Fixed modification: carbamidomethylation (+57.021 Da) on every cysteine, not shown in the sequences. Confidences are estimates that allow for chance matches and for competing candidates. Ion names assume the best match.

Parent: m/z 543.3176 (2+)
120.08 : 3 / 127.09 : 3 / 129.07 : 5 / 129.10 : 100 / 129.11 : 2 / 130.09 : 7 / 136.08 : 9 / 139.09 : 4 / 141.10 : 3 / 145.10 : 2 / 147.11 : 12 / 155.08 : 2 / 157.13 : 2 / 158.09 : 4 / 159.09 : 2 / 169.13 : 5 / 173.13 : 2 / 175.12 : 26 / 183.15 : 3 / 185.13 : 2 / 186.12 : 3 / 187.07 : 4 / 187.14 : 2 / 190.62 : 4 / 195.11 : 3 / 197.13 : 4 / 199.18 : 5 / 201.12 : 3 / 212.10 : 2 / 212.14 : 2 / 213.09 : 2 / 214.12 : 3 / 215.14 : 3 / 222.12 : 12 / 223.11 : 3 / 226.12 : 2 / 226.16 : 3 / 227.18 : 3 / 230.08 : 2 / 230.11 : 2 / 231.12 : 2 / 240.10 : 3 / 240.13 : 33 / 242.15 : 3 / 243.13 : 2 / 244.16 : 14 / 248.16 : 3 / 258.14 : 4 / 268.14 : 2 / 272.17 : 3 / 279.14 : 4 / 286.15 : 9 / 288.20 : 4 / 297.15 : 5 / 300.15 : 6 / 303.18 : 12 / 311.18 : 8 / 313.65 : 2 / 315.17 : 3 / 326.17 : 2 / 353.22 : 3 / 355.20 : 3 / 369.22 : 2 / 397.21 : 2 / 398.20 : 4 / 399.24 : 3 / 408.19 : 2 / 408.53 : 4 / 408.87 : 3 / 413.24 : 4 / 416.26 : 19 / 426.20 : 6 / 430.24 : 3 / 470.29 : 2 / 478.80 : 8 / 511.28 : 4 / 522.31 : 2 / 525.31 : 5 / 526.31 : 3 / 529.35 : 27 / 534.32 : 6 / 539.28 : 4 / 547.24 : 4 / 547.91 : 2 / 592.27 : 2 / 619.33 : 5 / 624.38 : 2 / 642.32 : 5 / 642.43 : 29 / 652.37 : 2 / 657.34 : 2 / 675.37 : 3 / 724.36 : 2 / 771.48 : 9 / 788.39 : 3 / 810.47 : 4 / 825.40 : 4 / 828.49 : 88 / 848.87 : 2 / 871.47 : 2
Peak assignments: [(175.12, "y1"), (303.18, "y2"), (416.26, "y3"), (529.35, "y4"), (642.43, "y5"), (771.48, "y6"), (828.49, "y7"), (478.80, "y8²⁺"), (258.14, "b2"), (315.17, "b3"), (158.09, "y1-NH3"), (286.15, "y2-NH3"), (399.24, "y3-NH3"), (470.29, "y8-NH3²⁺"), (240.13, "b2-H2O"), (297.15, "b3-H2O"), (426.20, "b4-H2O"), (539.28, "b5-H2O"), (534.32, "p-H2O²⁺"), (186.12, "KG internal"), (187.07, "GE internal"), (199.18, "LL-CO internal"), (215.14, "EL-CO internal"), (227.18, "LL internal"), (242.15, "IQ internal"), (243.13, "EL internal"), (300.15, "GEL internal")]
Match: EKGELLIQR
Confidence in the match: 99%
Other possibilities: none in contention
Modifications: none
Calculated monoisotopic mass: 1084.6241 Da
Share of listed intensity explained: 48%
Bonds covered: 8 of 8
Species: Mus musculus
Neutral mass: 1084.621 Da

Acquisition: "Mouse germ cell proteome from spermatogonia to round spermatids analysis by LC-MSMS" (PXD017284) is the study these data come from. Species: Mus musculus. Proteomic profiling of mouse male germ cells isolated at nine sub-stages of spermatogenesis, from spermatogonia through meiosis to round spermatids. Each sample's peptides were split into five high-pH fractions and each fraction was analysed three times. Proteolytic enzyme: trypsin. Instrument = Q Exactive HF; fragmentation = HCD.